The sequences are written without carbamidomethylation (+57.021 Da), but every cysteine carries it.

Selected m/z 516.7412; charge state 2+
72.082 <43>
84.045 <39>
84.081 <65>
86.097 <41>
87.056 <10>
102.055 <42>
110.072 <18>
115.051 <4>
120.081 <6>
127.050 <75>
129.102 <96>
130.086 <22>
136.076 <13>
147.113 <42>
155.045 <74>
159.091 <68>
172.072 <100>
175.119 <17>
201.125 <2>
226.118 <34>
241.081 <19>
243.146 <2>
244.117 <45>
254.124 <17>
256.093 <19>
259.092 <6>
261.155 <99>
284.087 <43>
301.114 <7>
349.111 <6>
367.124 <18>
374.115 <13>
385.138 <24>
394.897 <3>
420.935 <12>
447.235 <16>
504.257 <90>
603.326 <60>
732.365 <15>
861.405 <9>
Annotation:
- y1+, 147.113
- y2+, 261.155
- y3+, 447.235
- y4+, 504.257
- y5+, 603.326
- y6+, 732.365
- y7+, 861.405
- b2+, 172.072
- b3+, 301.114
- y1-H2O+, 129.102
- y1-NH3+, 130.086
- y2-H2O+, 243.146
- y4-NH3++, 244.117
- b2-NH3+, 155.045
- b3-NH3+, 284.087
- int EE-H2O, 241.081
- int EE, 259.092
- imm. V, 72.082
- imm. E-H2O, 84.045
- imm. K-NH3, 84.081
- imm. N, 87.056
- imm. E, 102.055
- imm. W, 159.091
Rank 1: GNEEVGWNK
Certainty: very high, 99%
PTMs: none; Calculated monoisotopic mass: 1031.4672 Da; Error: +0.6 ppm; Matched intensity: 76%; Cleavages seen: 7 of 8; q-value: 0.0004; Precursor neutral mass: 1031.468 Da; Stretches of unproven order: G1-N2

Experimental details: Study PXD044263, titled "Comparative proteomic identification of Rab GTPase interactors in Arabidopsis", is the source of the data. Sample species: Arabidopsis thaliana. Sample conditions: strain: Col-0; material: roots; treatment: naphthyl acetic acid; dose: 5 µM; time: 3 days after treatment (17 days growth); medium: 0.3x Murashige and Skoog, 1% sucrose, liquid; extract: anti-GFP co-immunoprecipitation of crosslinked microsomes. Enzyme: trypsin. Instrument: Q Exactive.